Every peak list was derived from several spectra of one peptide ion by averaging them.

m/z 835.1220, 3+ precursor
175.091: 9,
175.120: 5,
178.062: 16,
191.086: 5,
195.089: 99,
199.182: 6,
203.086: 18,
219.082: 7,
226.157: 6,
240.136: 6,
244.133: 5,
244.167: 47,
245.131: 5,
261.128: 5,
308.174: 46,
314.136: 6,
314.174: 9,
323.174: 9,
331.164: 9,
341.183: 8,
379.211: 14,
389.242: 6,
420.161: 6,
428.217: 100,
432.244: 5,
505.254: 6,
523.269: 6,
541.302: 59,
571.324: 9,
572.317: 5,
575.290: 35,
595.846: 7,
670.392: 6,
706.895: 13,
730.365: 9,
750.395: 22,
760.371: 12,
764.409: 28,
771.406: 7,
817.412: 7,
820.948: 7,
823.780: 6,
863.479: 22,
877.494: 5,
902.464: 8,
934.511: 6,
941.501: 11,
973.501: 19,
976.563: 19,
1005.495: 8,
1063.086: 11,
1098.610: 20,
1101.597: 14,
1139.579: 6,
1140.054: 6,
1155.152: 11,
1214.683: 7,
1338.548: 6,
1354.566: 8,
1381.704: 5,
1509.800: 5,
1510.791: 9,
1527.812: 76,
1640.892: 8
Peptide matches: {"GHIAGSINLLPSEIKANNVGELEK": "99%"}
Backbone bonds with an ion: 13 of 23 | Species: Escherichia coli
Peak labels:
195.089 b2
308.174 b3
314.136 int PSE
379.211 b4
389.242 y3
432.244 b9++
505.254 b6-H2O
523.269 b6
572.317 b12-NH3++
750.395 b8
764.409 y14++
820.948 y15++
863.479 b9
877.494 y16++
902.464 y8
934.511 y17++
973.501 y9
976.563 b10
1063.086 y20++
1098.610 y21++
1101.597 y10
1155.152 y22++
1214.683 y11
1509.800 y14-H2O
1510.791 y14-NH3
1527.812 y14
1640.892 y15

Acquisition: Taxon: Escherichia coli. Tandem mass spectra were obtained by HCD.